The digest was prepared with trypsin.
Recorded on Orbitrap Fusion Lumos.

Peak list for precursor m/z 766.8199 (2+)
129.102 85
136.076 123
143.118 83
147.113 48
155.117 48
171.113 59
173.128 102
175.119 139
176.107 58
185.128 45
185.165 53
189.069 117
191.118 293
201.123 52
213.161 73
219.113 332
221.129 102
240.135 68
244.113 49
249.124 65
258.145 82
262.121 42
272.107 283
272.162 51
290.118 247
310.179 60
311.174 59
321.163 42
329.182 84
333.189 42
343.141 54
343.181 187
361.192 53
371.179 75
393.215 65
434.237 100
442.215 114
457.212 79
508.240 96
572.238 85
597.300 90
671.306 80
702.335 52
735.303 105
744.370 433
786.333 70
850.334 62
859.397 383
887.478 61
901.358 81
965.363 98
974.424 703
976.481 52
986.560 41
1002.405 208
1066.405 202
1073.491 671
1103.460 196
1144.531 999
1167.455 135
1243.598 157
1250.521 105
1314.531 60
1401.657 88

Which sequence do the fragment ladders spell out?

Precursor at m/z 766.8199 and 2+, hence neutral mass 1531.625 Da.

y ladder from the C-terminus, baseline water + proton = 19.018:
y1 147.113: +128.095 = K
y2 310.179: +163.066 = Y
y3 457.212: +147.033 = M(+15.99)
y4 572.238: +115.026 = D
y5 735.303: +163.065 = Y
y6 850.334: +115.031 = D
y7 965.363: +115.029 = D
y8 1066.405: +101.042 = T
y9 1167.455: +101.050 = T
y10 1314.531: +147.076 = F
Going from the last y ion to the whole peptide (MH+): 218.10 = a gap (could be A + F, in either order)

Partial sequence: [gap 218.10]FTTDDYDM(ox)YK.

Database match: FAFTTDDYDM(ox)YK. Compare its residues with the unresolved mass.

- FA: calculated 218.106, observed 218.10
Calculated mass 1531.618 Da; observed 1531.625 Da.

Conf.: confident, 99%
Assignments:
129.102  y1-H2O
136.076  imm(Y)
147.113  y1
191.118  a2
219.113  b2
310.179  y2
393.215  y3-CH4SO
457.212  y3
508.240  y4-CH4SO
572.238  y4
671.306  y5-CH4SO
735.303  y5
786.333  y6-CH4SO
850.334  y6
901.358  y7-CH4SO
965.363  y7
1002.405  y8-CH4SO
1066.405  y8
1103.460  y9-CH4SO
1167.455  y9
1250.521  y10-CH4SO
1314.531  y10